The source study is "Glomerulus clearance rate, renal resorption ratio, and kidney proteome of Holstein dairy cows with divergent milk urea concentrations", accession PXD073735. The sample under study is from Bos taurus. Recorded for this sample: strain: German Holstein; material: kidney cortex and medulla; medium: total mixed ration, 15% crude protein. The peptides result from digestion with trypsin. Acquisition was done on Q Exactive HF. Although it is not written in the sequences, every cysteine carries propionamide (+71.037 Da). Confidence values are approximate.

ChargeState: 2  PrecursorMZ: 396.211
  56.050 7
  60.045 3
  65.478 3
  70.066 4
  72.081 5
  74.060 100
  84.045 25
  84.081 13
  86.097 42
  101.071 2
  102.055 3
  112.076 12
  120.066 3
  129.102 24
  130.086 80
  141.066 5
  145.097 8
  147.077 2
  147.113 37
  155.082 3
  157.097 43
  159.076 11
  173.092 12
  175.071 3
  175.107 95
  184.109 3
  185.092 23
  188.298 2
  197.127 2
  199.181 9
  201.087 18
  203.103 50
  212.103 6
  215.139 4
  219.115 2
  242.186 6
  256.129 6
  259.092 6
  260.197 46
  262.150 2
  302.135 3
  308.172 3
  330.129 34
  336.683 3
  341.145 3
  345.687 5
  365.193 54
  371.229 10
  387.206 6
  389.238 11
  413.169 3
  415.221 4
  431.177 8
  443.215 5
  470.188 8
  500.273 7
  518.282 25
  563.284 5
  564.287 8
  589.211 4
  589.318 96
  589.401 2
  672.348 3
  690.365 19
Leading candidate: TTAEEIK - high, 99%
Elemental formula: C33H58N8O14; Calculated mass: 790.4072 Da; Backbone bonds with an ion: 6 of 6; Organism: Bos taurus; Order not fixed by the main ion series: none
Interpreted peaks:
  56.050 7 ?
  60.045 3 ?
  65.478 3 ?
  70.066 4 ?
  72.081 5 ?
  74.060 100 a1
  84.045 25 imm(E-H2O)
  84.081 13 imm(K-NH3)
  86.097 42 imm(L/I)
  101.071 2 ?
  102.055 3 imm(E)
  112.076 12 ?
  120.066 3 ?
  129.102 24 y1-H2O
  130.086 80 y1-NH3
  141.066 5 ?
  145.097 8 int(TA-CO)
  147.077 2 ?
  147.113 37 y1
  155.082 3 int(TA-H2O)
  157.097 43 ?
  159.076 11 ?
  173.092 12 int(TA)
  175.071 3 ?
  175.107 95 a2
  184.109 3 ?
  185.092 23 b2-H2O
  188.298 2 ?
  197.127 2 ?
  199.181 9 ?
  201.087 18 int(AE)
  203.103 50 b2
  212.103 6 ?
  215.139 4 ?
  219.115 2 ?
  242.186 6 y2-H2O
  256.129 6 b3-H2O
  259.092 6 int(EE)
  260.197 46 y2
  262.150 2 ?
  302.135 3 int(TAE)
  308.172 3 ?
  330.129 34 int(AEE)
  336.683 3 y6-H2O 2+
  341.145 3 ?
  345.687 5 y6 2+
  365.193 54 ?
  371.229 10 y3-H2O
  387.206 6 p-H2O 2+
  389.238 11 y3
  413.169 3 ?
  415.221 4 ?
  431.177 8 int(TAEE)
  443.215 5 int(AEEI)
  470.188 8 ?
  500.273 7 y4-H2O
  518.282 25 y4
  563.284 5 ?
  564.287 8 ?
  589.211 4 ?
  589.318 96 y5
  589.401 2 ?
  672.348 3 ?
  690.365 19 y6